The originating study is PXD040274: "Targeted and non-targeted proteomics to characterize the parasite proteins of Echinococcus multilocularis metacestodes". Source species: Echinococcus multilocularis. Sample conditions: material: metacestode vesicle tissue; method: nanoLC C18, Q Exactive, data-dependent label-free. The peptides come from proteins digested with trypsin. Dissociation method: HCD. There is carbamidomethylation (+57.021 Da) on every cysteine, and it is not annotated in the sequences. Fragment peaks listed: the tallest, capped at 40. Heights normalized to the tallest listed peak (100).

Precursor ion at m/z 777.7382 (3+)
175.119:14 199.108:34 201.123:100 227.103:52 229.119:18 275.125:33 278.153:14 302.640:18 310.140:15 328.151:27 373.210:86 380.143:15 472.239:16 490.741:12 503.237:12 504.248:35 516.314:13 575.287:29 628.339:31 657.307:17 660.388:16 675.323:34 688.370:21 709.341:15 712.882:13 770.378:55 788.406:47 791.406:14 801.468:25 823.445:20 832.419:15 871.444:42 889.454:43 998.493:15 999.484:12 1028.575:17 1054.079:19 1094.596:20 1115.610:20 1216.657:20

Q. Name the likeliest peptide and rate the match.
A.
- HHLDTALTPETSGGLLIAMPEK | 99%

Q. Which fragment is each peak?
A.
m/z 199.108: int TP
m/z 201.123: int LD-28
m/z 227.103: int PE
m/z 229.119: int LD
m/z 275.125: b2
m/z 310.140: int TPE-18
m/z 328.151: int TPE
m/z 373.210: y3
m/z 503.237: b4
m/z 504.248: y4
m/z 575.287: y5
m/z 657.307: b6-18
m/z 675.323: b6
m/z 688.370: y6
m/z 709.341: b14^2
m/z 712.882: y14-18^2
m/z 788.406: b7
m/z 871.444: b8-18
m/z 889.454: b8
m/z 1028.575: y10
m/z 1115.610: y11
m/z 1216.657: y12
Further peaks fit a co-eluting peptide: HPPCIINMSSVSAIYPRPYK, charge 3, m/z 777.40; its peaks: y5 660.388, y6 823.445, b7 832.419, y9 1094.596